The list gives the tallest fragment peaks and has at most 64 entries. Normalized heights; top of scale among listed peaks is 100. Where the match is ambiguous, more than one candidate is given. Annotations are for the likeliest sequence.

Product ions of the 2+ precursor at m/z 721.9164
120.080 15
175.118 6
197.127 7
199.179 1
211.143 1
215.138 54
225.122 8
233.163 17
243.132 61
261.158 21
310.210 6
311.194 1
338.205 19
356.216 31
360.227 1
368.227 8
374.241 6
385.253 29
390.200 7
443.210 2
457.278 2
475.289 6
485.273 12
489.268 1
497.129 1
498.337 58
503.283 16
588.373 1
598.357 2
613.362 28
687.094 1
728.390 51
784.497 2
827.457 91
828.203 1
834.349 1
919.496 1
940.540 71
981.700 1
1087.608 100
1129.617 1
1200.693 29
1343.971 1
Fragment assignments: 175.118: y1 | 385.253: y3 | 498.337: y4 | 613.362: y5 | 728.390: y6 | 827.457: y7 | 940.540: y8 | 1087.608: y9 | 1200.693: y10 | 243.132: b2 | 356.216: b3 | 503.283: b4 | 368.227: y3-NH3 | 225.122: b2-H2O | 338.205: b3-H2O | 485.273: b4-H2O | 598.357: b5-H2O | 215.138: a2 | 475.289: a4 | 211.143: int. IP | 233.163: int. IF-CO | 261.158: int. IF | 360.227: int. FLV | 374.241: int. IIF | 443.210: int. LVDD | 120.080: imm F
Peptide: EIIFLVDDIPIR, probability 0.99
Calculated monoisotopic mass: 1441.8181 Da; Mass error: +0.1 ppm; Bond coverage: 9 of 11; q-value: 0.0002; Species: Arabidopsis thaliana; Order not shown by the fragments: E1-I2, P10-I11

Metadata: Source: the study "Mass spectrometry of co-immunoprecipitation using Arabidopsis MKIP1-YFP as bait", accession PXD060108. The sample was prepared from Arabidopsis thaliana. Experimental condition: strain: Col-0; extract: anti-YFP co-immunoprecipitate. Proteolysis was carried out with trypsin. The instrument in this experiment was Q Exactive. Fragment peaks have been charge-reduced to 1+ wherever their charge could be determined.